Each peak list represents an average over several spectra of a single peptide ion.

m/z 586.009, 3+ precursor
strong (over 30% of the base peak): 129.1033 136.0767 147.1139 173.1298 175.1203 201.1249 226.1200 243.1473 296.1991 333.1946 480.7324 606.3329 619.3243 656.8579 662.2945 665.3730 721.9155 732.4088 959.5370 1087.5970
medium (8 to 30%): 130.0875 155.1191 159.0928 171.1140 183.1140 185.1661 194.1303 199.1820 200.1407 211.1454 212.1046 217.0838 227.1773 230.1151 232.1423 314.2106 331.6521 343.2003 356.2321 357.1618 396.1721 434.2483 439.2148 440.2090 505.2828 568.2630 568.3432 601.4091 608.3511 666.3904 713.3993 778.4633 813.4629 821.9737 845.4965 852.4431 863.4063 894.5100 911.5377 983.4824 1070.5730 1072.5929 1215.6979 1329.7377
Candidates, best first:
#1 LSIINKQNIINATWK | 99%
Modifications: none | Intensity explained: 63% | Backbone bonds with an ion: 13 of 14
Peak assignments: 147.1139 is y_1; 333.1946 is y_2; 505.2828 is y_4; 619.3243 is y_5; 732.4088 is y_6; 845.4965 is y_7; 959.5370 is y_8; 1087.5970 is y_9; 1215.6979 is y_10; 608.3511 is y_10++; 1329.7377 is y_11; 665.3730 is y_11++; 721.9155 is y_12++; 778.4633 is y_13++; 821.9737 is y_14++; 201.1249 is b_2; 314.2106 is b_3; 911.5377 is b_8; 129.1033 is y_1-H2O; 130.0875 is y_1-NH3; 1070.5730 is y_9-NH3; 656.8579 is y_11-NH3++; 713.3993 is y_12-NH3++; 813.4629 is y_14-NH3++; 183.1140 is b_2-H2O; 296.1991 is b_3-H2O; 894.5100 is b_8-NH3; 173.1298 is a_2; 199.1820 is int(II-CO); 227.1773 is int(II); 243.1473 is int(NK); 356.2321 is int(INK); 159.0928 is immonium W

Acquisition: Source species: Escherichia coli. For these spectra the fragmentation method was HCD.